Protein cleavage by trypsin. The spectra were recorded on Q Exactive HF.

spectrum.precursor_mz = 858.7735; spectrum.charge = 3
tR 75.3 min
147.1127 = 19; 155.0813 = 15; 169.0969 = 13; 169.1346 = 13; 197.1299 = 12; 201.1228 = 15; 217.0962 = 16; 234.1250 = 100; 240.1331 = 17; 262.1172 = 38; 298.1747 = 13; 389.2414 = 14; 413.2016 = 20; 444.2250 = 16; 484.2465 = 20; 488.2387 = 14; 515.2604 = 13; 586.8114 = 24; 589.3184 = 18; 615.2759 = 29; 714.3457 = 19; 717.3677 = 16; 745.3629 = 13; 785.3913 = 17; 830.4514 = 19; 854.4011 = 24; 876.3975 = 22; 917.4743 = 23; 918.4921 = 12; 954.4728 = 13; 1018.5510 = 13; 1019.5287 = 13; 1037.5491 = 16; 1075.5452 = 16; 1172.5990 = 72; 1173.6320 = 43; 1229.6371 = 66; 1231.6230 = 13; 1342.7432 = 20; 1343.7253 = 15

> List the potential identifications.
  NFPVTDAMVASVLGPGTSLQAELEK, very high

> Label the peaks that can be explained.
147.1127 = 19 [y1]; 155.0813 = 15 [int. GP]; 169.0969 = 13 [?]; 169.1346 = 13 [int. PV-CO]; 197.1299 = 12 [int. PV]; 201.1228 = 15 [int. VT]; 217.0962 = 16 [?]; 234.1250 = 100 [a2]; 240.1331 = 17 [?]; 262.1172 = 38 [b2]; 298.1747 = 13 [int. PVT]; 389.2414 = 14 [y3]; 413.2016 = 20 [int. PVTD]; 444.2250 = 16 [?]; 484.2465 = 20 [?]; 488.2387 = 14 [?]; 515.2604 = 13 [?]; 586.8114 = 24 [y11^2]; 589.3184 = 18 [y5]; 615.2759 = 29 [int. PVTDAM]; 714.3457 = 19 [?]; 717.3677 = 16 [y6]; 745.3629 = 13 [b7]; 785.3913 = 17 [?]; 830.4514 = 19 [y7]; 854.4011 = 24 [?]; 876.3975 = 22 [b8]; 917.4743 = 23 [?]; 918.4921 = 12 [?]; 954.4728 = 13 [?]; 1018.5510 = 13 [y9]; 1019.5287 = 13 [?]; 1037.5491 = 16 [?]; 1075.5452 = 16 [y10]; 1172.5990 = 72 [y11]; 1173.6320 = 43 [?]; 1229.6371 = 66 [y12]; 1231.6230 = 13 [?]; 1342.7432 = 20 [y13]; 1343.7253 = 15 [?]

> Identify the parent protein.
Polyunsaturated fatty acid lipoxygenase ALOX15B (ALOX15B, O15296), residues 260 to 284.